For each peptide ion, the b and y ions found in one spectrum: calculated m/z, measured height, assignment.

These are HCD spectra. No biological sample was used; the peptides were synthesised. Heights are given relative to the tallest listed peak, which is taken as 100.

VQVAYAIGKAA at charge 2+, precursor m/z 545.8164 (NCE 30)
(161.09,4) <y2>;
(228.13,100) <b2>;
(289.19,9) <y3>;
(327.20,24) <b3>;
(346.21,24) <y4>;
(398.24,9) <b4>;
(459.29,14) <y5>;
(496.28,3) <y10 2+>;
(530.33,15) <y6>;
(561.30,3) <b5>;
(632.34,4) <b6>;
(693.39,18) <y7>;
(745.42,2) <b7>;
(764.43,33) <y8>;
(863.50,49) <y9>;
(991.56,1) <y10>

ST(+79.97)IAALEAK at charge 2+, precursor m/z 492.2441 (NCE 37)
(147.11,21) <y1>;
(218.15,53) <y2>;
(269.05,5) <b2>;
(347.19,16) <y3>;
(358.22,1) <y7 2+>;
(460.28,21) <y4>;
(531.31,37) <y5>;
(602.35,100) <y6>;
(715.43,13) <y7>

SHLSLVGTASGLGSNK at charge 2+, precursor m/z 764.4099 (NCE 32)
(147.11,6) <y1>;
(225.10,100) <b2>;
(338.18,46) <b3>;
(405.21,16) <y4>;
(425.21,16) <b4>;
(538.30,9) <b5>;
(575.31,7) <y6>;
(637.37,16) <b6>;
(662.35,14) <y7>;
(733.38,6) <y8>;
(891.45,51) <y10>;
(990.52,28) <y11>;
(1103.61,13) <y12>;
(1190.64,35) <y13>;
(1303.72,18) <y14>

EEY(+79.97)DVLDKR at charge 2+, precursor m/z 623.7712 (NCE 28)
(175.12,20) <y1>;
(259.09,6) <b2>;
(303.21,100) <y2>;
(315.70,2) <y5 2+>;
(373.21,2) <y6 2+>;
(418.24,44) <y3>;
(494.73,29) <y7 2+>;
(502.12,2) <b3>;
(531.32,49) <y4>;
(559.25,12) <y8 2+>;
(617.15,8) <b4>;
(630.39,28) <y5>;
(716.22,8) <b5>;
(745.42,22) <y6>;
(944.33,6) <b7>;
(988.45,25) <y7>;
(1072.42,2) <b8>;
(1117.49,3) <y8>

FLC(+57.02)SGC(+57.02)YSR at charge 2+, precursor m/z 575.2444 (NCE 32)
(175.12,3) <y1>;
(261.16,12) <b2>;
(262.15,5) <y2>;
(421.19,6) <b3>;
(425.21,5) <y3>;
(445.17,11) <y7 2+>;
(501.71,1) <y8 2+>;
(585.24,5) <y4>;
(642.27,23) <y5>;
(729.30,49) <y6>;
(889.33,100) <y7>;
(1002.41,8) <y8>